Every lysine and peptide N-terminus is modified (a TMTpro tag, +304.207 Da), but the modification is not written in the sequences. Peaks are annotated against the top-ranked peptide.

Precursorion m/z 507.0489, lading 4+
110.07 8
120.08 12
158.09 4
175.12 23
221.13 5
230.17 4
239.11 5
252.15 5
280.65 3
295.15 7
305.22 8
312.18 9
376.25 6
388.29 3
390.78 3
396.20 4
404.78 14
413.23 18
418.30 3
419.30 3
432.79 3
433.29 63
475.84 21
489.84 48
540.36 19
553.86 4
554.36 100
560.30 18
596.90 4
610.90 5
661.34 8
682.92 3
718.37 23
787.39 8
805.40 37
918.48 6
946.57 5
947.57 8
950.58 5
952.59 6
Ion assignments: {"y1 +R": 175.12, "y2 +H": 312.18, "y3 +T": 413.23, "y4 +F": 560.30, "y4^2+": 280.65, "y5 +T": 661.34, "y6 +G": 718.37, "y7 +S": 805.40, "y8 +I": 918.48, "b1 +A": 376.25, "b2^2+ +K": 404.78, "b3^2+ +G": 433.29, "b4^2+ +L": 489.84, "b5^2+ +E": 554.36, "b6^2+ +I": 610.90, "b8^2+ +SG": 682.92, "y1-NH3": 158.09, "y2-NH3": 295.15, "y3-NH3": 396.20, "y7-H2O": 787.39, "internal TH": 239.11, "H immonium": 110.07, "F immonium": 120.08, "whole tag": 305.22}
Putative peptide: AKGLEISGTFTHR
Estimated confidence: firm
PTMs: only the fixed ones; Molecular formula: C78[13C]14H151N21[15N]4O25; Precursor mass error: +0.0 ppm; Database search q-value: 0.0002; Species: Mus musculus; Precursor neutral mass: 2024.166 Da

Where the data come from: Biological source: Mus musculus. Recorded for this sample: strain: Ts65Dn x B6C3F1 offspring; material: cerebral cortex synaptic fraction; extract: Triton-insoluble synaptic fraction. Digest: trypsin. MS instrument: Orbitrap Fusion.